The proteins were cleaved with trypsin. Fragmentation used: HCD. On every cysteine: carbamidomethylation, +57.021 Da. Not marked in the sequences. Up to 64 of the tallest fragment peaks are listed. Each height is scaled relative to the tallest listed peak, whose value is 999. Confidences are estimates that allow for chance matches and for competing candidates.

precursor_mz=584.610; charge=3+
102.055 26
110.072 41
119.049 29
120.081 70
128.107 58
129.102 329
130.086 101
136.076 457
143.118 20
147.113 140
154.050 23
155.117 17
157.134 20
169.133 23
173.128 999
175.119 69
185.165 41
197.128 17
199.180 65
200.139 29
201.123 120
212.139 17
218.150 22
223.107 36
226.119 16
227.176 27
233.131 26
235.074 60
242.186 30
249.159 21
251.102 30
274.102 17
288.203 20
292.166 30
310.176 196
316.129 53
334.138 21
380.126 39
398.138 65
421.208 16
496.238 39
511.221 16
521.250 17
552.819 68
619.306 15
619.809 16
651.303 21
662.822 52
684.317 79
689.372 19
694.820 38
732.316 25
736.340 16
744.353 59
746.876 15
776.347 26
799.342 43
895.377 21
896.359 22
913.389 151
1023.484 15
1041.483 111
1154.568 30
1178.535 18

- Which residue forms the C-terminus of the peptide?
  K (lysine).

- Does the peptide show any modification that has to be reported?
  Yes. Mods: oxidation on M5.

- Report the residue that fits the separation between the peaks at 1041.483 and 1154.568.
  The gap amounts to 113.085; the matching residue is leucine or isoleucine (L/I) at residue mass 113.084.

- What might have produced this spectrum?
  * SLYSM(+15.99)IKNDTSGEYK (prob. 0.99)

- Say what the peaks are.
  y1 147.113
y2 310.176
y4 496.238
y6 684.317
y7 799.342
y8 913.389
y9 1041.483
y9²⁺ 521.250
y10 1154.568
y11²⁺ 651.303
y12²⁺ 694.820
y13²⁺ 776.347
b2 201.123
y1-H2O 129.102
y1-NH3 130.086
y2-H2O 292.166
y3-H2O 421.208
y8-H2O 895.377
y8-NH3 896.359
y11-CH4SO²⁺ 619.306
y12-CH4SO²⁺ 662.822
y13-CH4SO²⁺ 744.353
a2 173.128
YS-CO internal 223.107
SM(+15.99) internal 235.074
IK internal 242.186
YS internal 251.102
SGE internal 274.102
YSM(+15.99)-H2O internal 380.126
YSM(+15.99) internal 398.138
LYSM(+15.99) internal 511.221
E immonium 102.055
Y immonium 136.076
y11-CH4SO²⁺ M+1 619.809

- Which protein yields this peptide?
  Annexin A6 (ANXA6, P08133), residues 300 to 314.